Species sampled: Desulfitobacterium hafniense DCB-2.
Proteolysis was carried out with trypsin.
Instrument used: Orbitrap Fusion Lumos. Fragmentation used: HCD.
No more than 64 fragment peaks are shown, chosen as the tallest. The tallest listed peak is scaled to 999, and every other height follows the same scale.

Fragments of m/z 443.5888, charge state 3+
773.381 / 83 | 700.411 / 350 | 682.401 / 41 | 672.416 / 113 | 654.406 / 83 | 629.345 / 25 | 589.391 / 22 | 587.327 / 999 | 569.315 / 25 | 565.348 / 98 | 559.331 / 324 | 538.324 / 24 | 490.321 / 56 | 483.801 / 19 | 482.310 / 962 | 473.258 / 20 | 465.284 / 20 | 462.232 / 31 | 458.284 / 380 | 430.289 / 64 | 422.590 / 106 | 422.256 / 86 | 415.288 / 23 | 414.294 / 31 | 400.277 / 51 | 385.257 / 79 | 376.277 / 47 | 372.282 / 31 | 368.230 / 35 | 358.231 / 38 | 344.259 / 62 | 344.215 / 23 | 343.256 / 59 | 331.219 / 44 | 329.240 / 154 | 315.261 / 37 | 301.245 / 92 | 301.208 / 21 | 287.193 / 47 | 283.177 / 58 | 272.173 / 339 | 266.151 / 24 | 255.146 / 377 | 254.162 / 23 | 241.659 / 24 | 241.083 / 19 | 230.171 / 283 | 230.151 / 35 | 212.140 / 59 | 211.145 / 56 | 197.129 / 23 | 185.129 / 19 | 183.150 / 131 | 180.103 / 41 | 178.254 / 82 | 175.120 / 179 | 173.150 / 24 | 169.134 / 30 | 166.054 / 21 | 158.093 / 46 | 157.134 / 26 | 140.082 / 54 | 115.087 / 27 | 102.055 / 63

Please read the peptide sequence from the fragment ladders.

Since the precursor at m/z 443.5888 has charge 3+, its neutral mass is 1327.745 Da.

y ions: C-terminus first, starting mass water plus a proton (19.018):
y1 175.120: +156.102 = R
y2 272.173: +97.053 = P
y3 385.257: +113.084 = L/I
y4 482.310: +97.053 = P
y5 629.345: +147.035 = M(+15.99)
End of the y ladder to MH+: 699.41 = a gap of unknown composition

In the b series, reading runs from the N-terminus and begins at a proton (1.007):
b1 329.240: +328.233 = V with the terminal +229.16
b2 458.284: +129.044 = E
b3 587.327: +129.043 = E
b4 700.411: +113.084 = L/I

The peptide in the match is [TMT6plex]-VEELM[Oxidation]PLPR, at 1327.737 Da by calculation. The mass differences alone cannot distinguish L from I.

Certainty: very strong
Peak identities: [(175.120, "y1"), (272.173, "y2"), (385.257, "y3"), (482.310, "y4"), (241.659, "y4²⁺"), (629.345, "y5"), (329.240, "b1"), (458.284, "b2"), (587.327, "b3"), (700.411, "b4"), (158.093, "y1-NH3"), (254.162, "y2-H2O"), (255.146, "y2-NH3"), (368.230, "y3-NH3"), (465.284, "y4-NH3"), (565.348, "y5-CH4SO"), (569.315, "b3-H2O"), (682.401, "b4-H2O"), (301.245, "a1"), (430.289, "a2"), (559.331, "a3"), (672.416, "a4"), (422.256, "precursor-CH4SO³⁺"), (183.150, "internal-PL-CO"), (211.145, "internal-PL"), (102.055, "imm. E"), (230.171, "cleaved tag"), (422.590, "precursor-CH4SO³⁺ iso1")]